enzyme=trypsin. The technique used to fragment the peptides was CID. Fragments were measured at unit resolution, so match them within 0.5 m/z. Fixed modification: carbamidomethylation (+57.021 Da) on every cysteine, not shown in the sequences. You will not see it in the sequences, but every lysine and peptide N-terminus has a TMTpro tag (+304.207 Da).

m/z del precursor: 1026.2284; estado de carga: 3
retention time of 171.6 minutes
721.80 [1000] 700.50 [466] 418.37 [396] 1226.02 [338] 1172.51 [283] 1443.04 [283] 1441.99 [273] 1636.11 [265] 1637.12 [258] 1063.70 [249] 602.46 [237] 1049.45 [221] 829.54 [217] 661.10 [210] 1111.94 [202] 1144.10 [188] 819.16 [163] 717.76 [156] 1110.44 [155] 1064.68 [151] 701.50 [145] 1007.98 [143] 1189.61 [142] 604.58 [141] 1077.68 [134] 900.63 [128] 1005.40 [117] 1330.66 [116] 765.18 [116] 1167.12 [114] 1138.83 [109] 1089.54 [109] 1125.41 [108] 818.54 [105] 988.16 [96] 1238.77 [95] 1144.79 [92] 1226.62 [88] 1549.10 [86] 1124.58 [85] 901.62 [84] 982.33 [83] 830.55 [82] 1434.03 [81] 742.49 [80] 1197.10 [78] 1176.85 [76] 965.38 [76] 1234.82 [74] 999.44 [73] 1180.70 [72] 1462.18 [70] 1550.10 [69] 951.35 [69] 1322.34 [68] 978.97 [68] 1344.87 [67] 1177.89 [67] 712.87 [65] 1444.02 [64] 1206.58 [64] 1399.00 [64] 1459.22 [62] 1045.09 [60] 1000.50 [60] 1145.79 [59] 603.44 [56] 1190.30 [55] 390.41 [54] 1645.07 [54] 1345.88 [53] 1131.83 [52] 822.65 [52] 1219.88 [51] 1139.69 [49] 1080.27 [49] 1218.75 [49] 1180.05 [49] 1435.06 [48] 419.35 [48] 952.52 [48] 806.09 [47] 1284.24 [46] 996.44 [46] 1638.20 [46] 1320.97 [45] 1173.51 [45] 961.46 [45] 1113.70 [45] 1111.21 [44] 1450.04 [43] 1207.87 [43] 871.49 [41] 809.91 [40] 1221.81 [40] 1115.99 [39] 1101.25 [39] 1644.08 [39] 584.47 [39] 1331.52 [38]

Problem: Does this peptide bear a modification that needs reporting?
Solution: No, none to report.

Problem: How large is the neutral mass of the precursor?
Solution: 3075.663 Da = 3 × (m/z − 1.00728).

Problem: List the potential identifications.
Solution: LPSPPGPQELLDSPPALYAEPLDSLR
Match probability: 99%

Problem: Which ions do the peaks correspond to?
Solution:
390.41: a1
418.37: b1
419.35: b1 13C
584.47: b3-H2O
602.46: b3
604.58: b9^2
661.10: b10^2
700.50: y6
701.50: y6 13C
721.80: y13^2
765.18: y14^2
818.54: b13^2
822.65: y15^2
829.54: y7
830.55: y7 13C
900.63: y8
901.62: y8 13C
1007.98: b17^2
1063.70: y9
1064.68: y9 13C
1089.54: b18^2
1124.58: b19^2
1176.85: y10
1177.89: y10 13C
1189.61: y22^2 or b20^2
1207.87: b9
1320.97: b10
1330.66: y25^2
1344.87: y12
1345.88: y12 13C
1434.03: b11
1435.06: b11 13C
1441.99: y13
1443.04: b25-H2O^2
1636.11: b13
1637.12: b13 13C

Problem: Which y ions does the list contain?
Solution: y6, y7, y8, y9, y10, y12, y13, y14, y15 and y25.

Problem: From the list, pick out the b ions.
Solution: b1, b3, b9, b10, b11, b13, b17, b18 and b19.

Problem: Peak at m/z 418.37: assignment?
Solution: It is b1 at m/z 418.37: the first residue (L), charge 1+.

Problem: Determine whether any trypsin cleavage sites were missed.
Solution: No, none.